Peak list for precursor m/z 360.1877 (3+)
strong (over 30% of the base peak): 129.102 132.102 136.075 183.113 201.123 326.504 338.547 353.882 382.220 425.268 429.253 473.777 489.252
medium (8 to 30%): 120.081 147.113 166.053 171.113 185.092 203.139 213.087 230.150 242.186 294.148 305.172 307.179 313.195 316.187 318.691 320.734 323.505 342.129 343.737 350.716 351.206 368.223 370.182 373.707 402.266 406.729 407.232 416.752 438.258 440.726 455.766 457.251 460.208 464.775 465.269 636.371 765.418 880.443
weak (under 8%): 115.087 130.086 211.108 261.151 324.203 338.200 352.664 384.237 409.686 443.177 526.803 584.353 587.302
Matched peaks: y1 +M(ox) 166.053, y2 +K 294.148, y3 +L 407.232, y5 +TK 636.371, y5^2+ 318.691, y6 +E 765.418, y7 +D 880.443, y7^2+ 440.726, y8^2+ +P 489.252, y8^3+ 326.504, b4 443.177, b8^2+ 457.251, y2-CH4SO 230.150, a2 171.113
Possible peptides:
1) TPDETKLKM(ox) (fairly high)
Modifications: oxidation on M9; Chemical formula: C45H79N11O17S; Monoisotopic mass: 1077.5376 Da; Precursor error: +3.4 ppm; Cleavages seen: 7 of 8; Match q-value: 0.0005; Source protein: Transformation/transcription domain-associated protein (TRRAP, Q9Y4A5); Location: 33-41; Taxon: Homo sapiens; Order taken from the database: T5-K6

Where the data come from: The biological material was derived from Homo sapiens. Experimental condition: strain: LP-1; material: cell line MHC class I immunopeptides; extract: 35% acetonitrile C18 elution. Note that the peptides were measured with no protease digestion. Data were collected with HCD fragmentation on Q Exactive.